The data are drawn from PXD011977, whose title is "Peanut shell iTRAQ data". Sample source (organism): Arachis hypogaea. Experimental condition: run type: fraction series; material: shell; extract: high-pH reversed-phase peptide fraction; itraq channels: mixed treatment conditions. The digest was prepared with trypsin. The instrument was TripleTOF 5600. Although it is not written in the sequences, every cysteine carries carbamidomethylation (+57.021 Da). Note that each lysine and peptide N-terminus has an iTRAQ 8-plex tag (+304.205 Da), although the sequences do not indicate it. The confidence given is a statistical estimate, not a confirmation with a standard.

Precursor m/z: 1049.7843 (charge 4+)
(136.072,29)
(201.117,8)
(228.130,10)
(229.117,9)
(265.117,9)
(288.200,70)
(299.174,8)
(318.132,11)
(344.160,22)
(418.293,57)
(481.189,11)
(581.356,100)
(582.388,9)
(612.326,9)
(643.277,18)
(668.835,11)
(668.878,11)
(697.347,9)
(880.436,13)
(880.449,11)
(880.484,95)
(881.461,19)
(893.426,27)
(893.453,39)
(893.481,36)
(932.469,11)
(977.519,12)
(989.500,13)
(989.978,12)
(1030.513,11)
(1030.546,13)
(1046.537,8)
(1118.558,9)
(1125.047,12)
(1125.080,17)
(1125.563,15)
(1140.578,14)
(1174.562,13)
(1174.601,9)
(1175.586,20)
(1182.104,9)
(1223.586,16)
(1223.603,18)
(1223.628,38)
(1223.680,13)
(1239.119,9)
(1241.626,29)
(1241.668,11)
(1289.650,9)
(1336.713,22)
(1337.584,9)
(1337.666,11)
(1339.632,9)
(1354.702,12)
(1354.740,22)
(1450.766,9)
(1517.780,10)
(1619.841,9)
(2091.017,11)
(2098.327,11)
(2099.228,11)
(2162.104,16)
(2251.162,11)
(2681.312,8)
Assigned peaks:
b2: 581.36
b5: 880.48
y2: 288.20
b1: 418.29
y7: 893.45
b8-18: 1223.63
b8: 1241.63
b9-18: 1336.71
y19: 2162.10
b7: 1140.58
y10: 1174.56
b9: 1354.70
b6: 977.52
y20(2+): 1125.05
y18: 2091.02
y8: 1030.51
y16(2+): 932.47
int YTTD: 481.19
b10: 1517.78
int DI: 229.12
y22(2+): 1239.12
int YT: 265.12
y23(2+): 1289.65
Candidate: LYPSDPYTLYTTDISAINLNADLYGSHPVYMDLR
P(correct): 99%
Runners-up: -
Theoretical neutral mass: 4195.0767 Da
Explained intensity: 53%
Bonds covered: 18 of 33
Order not shown by the fragments: P3-D5, D13-I14, I17-N18, L19-Y24, G25-S26, P28-D32, L33-R34